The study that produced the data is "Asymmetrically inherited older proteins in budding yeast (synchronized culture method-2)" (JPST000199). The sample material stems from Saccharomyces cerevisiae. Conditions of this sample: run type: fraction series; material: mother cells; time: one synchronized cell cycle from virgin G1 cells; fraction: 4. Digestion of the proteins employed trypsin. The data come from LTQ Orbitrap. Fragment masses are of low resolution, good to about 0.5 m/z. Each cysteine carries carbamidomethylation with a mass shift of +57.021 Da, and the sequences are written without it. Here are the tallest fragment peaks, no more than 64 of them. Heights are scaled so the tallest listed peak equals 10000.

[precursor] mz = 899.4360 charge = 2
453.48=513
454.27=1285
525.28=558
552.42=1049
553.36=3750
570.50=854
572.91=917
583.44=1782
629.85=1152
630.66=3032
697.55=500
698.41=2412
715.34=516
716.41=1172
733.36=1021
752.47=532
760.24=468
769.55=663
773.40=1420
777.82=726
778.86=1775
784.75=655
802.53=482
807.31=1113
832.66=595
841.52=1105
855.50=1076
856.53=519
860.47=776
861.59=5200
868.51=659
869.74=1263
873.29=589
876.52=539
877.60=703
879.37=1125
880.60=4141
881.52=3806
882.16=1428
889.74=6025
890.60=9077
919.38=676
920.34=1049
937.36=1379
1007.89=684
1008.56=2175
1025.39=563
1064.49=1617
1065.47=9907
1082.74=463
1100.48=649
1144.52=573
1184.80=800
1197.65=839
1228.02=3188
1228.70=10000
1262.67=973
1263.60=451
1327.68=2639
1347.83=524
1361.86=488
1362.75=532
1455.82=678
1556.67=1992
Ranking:
- QITQVYGFYDECLR(+6.02) [0.99]
Mods: a heavy SILAC label on R14
Chemical formula: C74[13C]6H118N20O25S
Calculated monoisotopic mass: 1796.8499 Da
Precursor mass error: +4.2 ppm
Bond coverage: 9 of 13
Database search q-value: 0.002
Measured neutral mass: 1796.857 Da
Interpreted peaks:
m/z 453.48: b4-H2O
m/z 454.27: y3 or b4-NH3
m/z 552.42: b5-H2O
m/z 553.36: b5-NH3
m/z 570.50: b5
m/z 583.44: y4
m/z 698.41: y5
m/z 715.34: b6-H2O
m/z 716.41: b6-NH3
m/z 733.36: b6
m/z 773.40: b7-NH3
m/z 778.86: y12^2
m/z 861.59: y6
m/z 890.60: parent-H2O^2
m/z 937.36: b8
m/z 1008.56: y7
m/z 1065.47: y8
m/z 1082.74: b9-H2O
m/z 1100.48: b9
m/z 1197.65: b10-H2O
m/z 1228.70: y9
m/z 1327.68: y10
m/z 1455.82: y11
m/z 1556.67: y12